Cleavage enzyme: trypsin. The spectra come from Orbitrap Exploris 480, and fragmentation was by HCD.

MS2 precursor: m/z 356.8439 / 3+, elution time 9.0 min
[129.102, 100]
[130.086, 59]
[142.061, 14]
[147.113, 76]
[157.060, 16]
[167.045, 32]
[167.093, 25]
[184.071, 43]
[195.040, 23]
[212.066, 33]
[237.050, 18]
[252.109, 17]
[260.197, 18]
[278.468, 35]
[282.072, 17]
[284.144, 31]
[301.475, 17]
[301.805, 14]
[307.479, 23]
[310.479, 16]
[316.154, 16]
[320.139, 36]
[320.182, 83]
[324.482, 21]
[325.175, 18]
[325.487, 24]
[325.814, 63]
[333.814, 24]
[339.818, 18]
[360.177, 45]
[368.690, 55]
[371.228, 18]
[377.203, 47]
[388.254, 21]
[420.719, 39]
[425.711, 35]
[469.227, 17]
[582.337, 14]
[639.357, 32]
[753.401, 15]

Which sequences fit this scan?
1. NNSNGH(cam)QLK, fairly confident

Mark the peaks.
  129.102 y1-H2O
  320.182 y5²⁺
  147.113 y1
  130.086 y1-NH3
  368.690 y6-NH3²⁺
  377.203 y6²⁺
  420.719 y7²⁺
  212.066 b2-NH3
  639.357 y5
  388.254 y3
  260.197 y2
  371.228 y3-NH3
  469.227 y8-NH3²⁺
  252.109 int(GH(cam))
  753.401 y6
  582.337 y4

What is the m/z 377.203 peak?
m/z 377.203 is labelled y6²⁺, which refers to the last 6 residues (NGHQLK), charge 2+.

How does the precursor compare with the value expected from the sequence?
A theoretical m/z of 356.8442 puts the error at -0.9 ppm.

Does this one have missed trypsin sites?
No site was missed.